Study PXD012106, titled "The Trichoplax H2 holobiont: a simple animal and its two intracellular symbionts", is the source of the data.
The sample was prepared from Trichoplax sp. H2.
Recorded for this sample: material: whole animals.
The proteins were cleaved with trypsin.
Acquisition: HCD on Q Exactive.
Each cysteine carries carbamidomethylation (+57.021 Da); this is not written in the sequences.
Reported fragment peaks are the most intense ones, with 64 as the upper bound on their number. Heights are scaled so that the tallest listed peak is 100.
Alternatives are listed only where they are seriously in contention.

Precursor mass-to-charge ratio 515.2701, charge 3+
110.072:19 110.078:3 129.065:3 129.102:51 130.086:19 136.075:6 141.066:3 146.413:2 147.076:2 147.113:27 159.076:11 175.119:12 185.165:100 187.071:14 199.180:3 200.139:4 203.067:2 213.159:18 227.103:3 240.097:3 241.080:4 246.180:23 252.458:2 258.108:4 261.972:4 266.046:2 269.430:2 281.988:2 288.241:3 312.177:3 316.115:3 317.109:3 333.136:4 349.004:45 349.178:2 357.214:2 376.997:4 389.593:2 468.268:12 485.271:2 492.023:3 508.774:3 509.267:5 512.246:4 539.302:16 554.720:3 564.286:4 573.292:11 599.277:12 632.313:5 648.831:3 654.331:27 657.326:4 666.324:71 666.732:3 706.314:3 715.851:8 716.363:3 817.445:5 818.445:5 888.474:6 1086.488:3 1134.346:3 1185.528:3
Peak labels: [(147.11, "y1"), (246.18, "y2"), (817.45, "y7"), (888.47, "y8"), (508.77, "y9^2+"), (573.29, "y10^2+"), (666.32, "y12^2+"), (715.85, "y13^2+"), (213.16, "b2"), (129.10, "y1-H2O"), (130.09, "y1-NH3"), (357.21, "y3-H2O"), (564.29, "y10-H2O^2+"), (657.33, "y12-H2O^2+"), (185.17, "a2"), (509.27, "parent-H2O^3+"), (129.07, "AG internal"), (159.08, "GE-CO internal"), (187.07, "GE internal"), (240.10, "EQ-H2O internal"), (258.11, "EQ internal"), (316.12, "GEE internal"), (818.45, "y7 M+1")]
Possible identities:
1. LVGEEQAGKQEEVK (0.99)
Modified residues: none
Precursor error: -0.3 ppm
Intensity explained: 62%
Cleavages seen: 8 of 13
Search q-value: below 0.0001
Source protein: Small ribosomal subunit protein mS31 (TRIADDRAFT_53252, B3RNQ7)
Position in protein: 143-156
Neutral mass: 1542.788 Da
Stretches of unproven order: G3-E4, G8-E12